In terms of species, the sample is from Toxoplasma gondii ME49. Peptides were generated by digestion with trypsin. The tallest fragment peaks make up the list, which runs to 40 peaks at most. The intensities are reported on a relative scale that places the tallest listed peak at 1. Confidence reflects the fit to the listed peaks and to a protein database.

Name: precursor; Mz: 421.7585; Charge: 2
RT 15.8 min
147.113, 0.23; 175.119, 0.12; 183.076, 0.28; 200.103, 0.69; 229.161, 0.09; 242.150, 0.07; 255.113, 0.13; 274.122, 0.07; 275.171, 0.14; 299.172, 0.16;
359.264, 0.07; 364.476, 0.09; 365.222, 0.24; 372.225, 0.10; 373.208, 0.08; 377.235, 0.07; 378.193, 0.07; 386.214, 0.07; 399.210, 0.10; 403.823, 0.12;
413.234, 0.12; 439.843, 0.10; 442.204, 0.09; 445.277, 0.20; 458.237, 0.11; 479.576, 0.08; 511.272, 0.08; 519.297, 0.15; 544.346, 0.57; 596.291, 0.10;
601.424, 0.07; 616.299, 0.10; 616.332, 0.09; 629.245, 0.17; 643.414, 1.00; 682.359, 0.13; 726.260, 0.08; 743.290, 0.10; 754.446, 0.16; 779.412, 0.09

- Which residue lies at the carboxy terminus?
  Lysine, i.e. K.

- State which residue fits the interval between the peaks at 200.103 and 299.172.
  The observed gap, 99.069, agrees with the residue mass of valine (V), 99.068.

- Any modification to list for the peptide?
  Nope.

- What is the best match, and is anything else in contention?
  AQVVGLQK, confident

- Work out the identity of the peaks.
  {"y1": 147.113, "b2-NH3": 183.076, "b2": 200.103, "int. LQ": 242.150, "y2": 275.171, "b3": 299.172, "y4": 445.277, "y5": 544.346, "y6": 643.414, "y7-NH3": 754.446}

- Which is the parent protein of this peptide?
  Phosducin, putative (TGME49_246100, A0A125YW87), residues 219 to 226.

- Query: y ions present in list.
  y1, y2, y4, y5 and y6.

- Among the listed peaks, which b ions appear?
  b2 and b3.